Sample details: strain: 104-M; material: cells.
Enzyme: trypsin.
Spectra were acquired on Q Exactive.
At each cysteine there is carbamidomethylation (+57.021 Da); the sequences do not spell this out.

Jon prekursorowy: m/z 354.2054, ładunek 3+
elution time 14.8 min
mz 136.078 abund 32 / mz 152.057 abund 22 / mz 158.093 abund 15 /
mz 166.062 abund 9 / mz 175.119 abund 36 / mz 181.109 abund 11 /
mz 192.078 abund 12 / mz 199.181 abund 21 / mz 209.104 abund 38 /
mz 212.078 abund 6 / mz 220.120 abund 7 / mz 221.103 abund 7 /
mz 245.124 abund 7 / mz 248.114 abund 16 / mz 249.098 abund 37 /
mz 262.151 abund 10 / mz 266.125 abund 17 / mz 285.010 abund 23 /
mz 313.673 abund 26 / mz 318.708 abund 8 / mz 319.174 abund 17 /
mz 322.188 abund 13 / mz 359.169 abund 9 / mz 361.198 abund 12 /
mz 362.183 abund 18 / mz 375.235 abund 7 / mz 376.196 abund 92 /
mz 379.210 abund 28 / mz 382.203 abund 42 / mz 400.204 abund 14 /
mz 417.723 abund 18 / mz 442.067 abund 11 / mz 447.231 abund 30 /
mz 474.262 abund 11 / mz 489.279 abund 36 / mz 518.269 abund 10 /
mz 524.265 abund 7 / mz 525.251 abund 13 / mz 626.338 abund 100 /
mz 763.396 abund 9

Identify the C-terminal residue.
Arginine [R].

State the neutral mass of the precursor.
First m/z − 1.00728, then × 3: 1059.594 Da.

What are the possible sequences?
  LLAHHNSLR | 0.98

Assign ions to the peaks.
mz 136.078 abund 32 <?> / mz 152.057 abund 22 <?> / mz 158.093 abund 15 <y1-17> /
mz 166.062 abund 9 <?> / mz 175.119 abund 36 <y1> / mz 181.109 abund 11 <?> /
mz 192.078 abund 12 <?> / mz 199.181 abund 21 <a2> / mz 209.104 abund 38 <?> /
mz 212.078 abund 6 <?> / mz 220.120 abund 7 <?> / mz 221.103 abund 7 <?> /
mz 245.124 abund 7 <?> / mz 248.114 abund 16 <?> / mz 249.098 abund 37 <?> /
mz 262.151 abund 10 <?> / mz 266.125 abund 17 <?> / mz 285.010 abund 23 <?> /
mz 313.673 abund 26 <y5^2> / mz 318.708 abund 8 <?> / mz 319.174 abund 17 <?> /
mz 322.188 abund 13 <internal LAH> / mz 359.169 abund 9 <?> / mz 361.198 abund 12 <?> /
mz 362.183 abund 18 <?> / mz 375.235 abund 7 <y3> / mz 376.196 abund 92 <?> /
mz 379.210 abund 28 <?> / mz 382.203 abund 42 <y6^2> / mz 400.204 abund 14 <?> /
mz 417.723 abund 18 <y7^2> / mz 442.067 abund 11 <?> / mz 447.231 abund 30 <?> /
mz 474.262 abund 11 <y8^2> / mz 489.279 abund 36 <y4> / mz 518.269 abund 10 <?> /
mz 524.265 abund 7 <?> / mz 525.251 abund 13 <?> / mz 626.338 abund 100 <y5> /
mz 763.396 abund 9 <y6>

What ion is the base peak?
You are looking at y5 at m/z 626.338, which corresponds to the last 5 residues (HNSLR), charge 1+.